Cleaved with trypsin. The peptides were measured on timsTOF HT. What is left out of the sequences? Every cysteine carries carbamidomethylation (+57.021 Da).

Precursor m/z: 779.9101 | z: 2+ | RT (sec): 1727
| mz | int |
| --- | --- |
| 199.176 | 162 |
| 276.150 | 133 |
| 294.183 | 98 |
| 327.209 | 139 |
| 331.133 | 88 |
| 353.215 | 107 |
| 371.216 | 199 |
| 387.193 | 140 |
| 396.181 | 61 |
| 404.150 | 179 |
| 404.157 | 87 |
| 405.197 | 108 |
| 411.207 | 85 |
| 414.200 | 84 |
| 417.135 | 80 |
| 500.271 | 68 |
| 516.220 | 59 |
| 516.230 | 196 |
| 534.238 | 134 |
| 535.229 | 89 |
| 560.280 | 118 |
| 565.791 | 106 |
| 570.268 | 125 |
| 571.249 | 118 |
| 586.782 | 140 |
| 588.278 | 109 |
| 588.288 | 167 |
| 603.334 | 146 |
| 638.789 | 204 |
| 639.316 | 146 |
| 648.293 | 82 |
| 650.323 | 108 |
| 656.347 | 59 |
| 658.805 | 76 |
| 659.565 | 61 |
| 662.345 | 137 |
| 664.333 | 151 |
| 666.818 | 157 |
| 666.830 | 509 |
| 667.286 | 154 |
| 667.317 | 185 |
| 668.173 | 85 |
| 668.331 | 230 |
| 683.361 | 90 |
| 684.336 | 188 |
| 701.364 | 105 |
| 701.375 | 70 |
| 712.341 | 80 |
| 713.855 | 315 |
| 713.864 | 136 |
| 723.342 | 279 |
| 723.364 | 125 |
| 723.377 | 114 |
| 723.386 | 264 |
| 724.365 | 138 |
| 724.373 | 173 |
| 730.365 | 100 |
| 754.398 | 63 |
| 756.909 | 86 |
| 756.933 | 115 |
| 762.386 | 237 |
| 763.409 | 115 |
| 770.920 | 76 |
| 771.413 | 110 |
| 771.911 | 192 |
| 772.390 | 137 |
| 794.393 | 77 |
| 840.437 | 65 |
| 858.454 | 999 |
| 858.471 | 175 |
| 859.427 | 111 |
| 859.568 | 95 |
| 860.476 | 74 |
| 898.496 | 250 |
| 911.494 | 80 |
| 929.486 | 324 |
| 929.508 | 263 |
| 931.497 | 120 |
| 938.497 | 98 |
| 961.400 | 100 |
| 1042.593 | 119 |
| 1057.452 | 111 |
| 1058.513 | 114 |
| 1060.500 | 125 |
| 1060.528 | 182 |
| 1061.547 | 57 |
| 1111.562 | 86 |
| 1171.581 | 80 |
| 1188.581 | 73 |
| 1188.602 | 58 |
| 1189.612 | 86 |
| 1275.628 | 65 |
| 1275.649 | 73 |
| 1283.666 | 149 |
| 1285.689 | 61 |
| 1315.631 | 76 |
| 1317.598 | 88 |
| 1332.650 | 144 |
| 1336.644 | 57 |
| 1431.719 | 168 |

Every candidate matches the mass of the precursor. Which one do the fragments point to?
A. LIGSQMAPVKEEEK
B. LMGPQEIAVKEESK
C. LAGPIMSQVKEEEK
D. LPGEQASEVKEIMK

LIGSQMAPVKEEEK, choice A. b and y ions matched to peaks: 13 for A, 2 for B, 5 for C and 1 for D.

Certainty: 0.99
Peak assignments: 353.22 [b4-18] | 387.19 [y3-18] | 404.16 [GSQM internal] | 405.20 [y3] | 516.23 [y4-18] | 534.24 [y4] | 662.35 [y5] | 666.83 [y12^2] | 683.36 [b7-18] | 684.34 [b7-17] | 701.36 [b7] | 723.36 [y13^2] | 770.92 [p-18^2] | 771.41 [p-17^2] | 771.91 [p-17^2 isotope] | 840.44 [y7-18] | 858.45 [y7] | 911.49 [y8-18] | 929.49 [y8] | 1060.53 [y9] | 1171.58 [y10-17] | 1188.60 [y10] | 1275.63 [y11] | 1283.67 [b12] | 1315.63 [y12-17] | 1332.65 [y12]